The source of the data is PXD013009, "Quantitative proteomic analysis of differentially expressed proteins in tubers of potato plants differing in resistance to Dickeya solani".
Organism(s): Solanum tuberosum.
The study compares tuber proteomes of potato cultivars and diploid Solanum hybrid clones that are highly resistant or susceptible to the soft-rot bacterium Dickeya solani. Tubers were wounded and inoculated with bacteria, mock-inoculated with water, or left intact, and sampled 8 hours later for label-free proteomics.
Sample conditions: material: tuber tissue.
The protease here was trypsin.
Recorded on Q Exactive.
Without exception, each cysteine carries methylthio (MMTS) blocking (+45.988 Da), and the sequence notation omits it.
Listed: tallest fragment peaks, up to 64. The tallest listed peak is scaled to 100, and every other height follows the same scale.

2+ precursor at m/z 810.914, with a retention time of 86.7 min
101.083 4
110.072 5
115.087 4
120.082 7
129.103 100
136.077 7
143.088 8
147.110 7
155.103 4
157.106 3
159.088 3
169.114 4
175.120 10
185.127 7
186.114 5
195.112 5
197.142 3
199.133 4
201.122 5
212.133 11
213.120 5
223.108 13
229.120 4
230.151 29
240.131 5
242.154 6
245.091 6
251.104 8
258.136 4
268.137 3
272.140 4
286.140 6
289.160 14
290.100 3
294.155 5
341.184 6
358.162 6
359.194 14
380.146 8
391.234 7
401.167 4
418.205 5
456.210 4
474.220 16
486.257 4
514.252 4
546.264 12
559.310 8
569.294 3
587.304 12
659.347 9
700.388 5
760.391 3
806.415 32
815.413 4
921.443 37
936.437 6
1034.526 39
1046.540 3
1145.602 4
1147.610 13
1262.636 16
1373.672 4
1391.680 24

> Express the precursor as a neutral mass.
1619.813 Da. Working: subtract the proton mass 1.00728 from the m/z, then multiply by 2.

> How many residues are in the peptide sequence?
Number of residues: 13.

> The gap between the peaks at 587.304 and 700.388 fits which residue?
Here the gap is 113.084, a match for leucine or isoleucine (L/I) with its residue mass of 113.084.

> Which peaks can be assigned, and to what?
175.120 (y1 +R), 289.160 (y2 +N), 418.205 (y3 +E), 546.264 (y4 +Q), 659.347 (y5 +I), 806.415 (y6 +F), 921.443 (y7 +D), 1034.526 (y8 +I), 1147.610 (y9 +I), 1262.636 (y10 +D), 1391.680 (y11 +E), 760.391 (y12++ +K), 230.151 (b2 +TK), 359.194 (b3 +E), 474.220 (b4 +D), 587.304 (b5 +I), 700.388 (b6 +I), 815.413 (b7 +D), 1373.672 (y11-H2O), 213.120 (b2-NH3), 341.184 (b3-H2O), 456.210 (b4-H2O), 569.294 (b5-H2O), 559.310 (a5), 201.122 (internal DI-CO), 229.120 (internal DI), 358.162 (internal EDI), 486.257 (internal KEDI), 120.082 (Imm-F)

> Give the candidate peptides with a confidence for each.
TKEDIIDFIQENR
ID confidence: very high

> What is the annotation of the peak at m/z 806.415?
m/z 806.415: y6, the last 6 residues (FIQENR), charge 1+.

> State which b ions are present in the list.
b2, b3, b4, b5, b6 and b7.

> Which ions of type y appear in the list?
y1, y2, y3, y4, y5, y6, y7, y8, y9, y10, y11 and y12.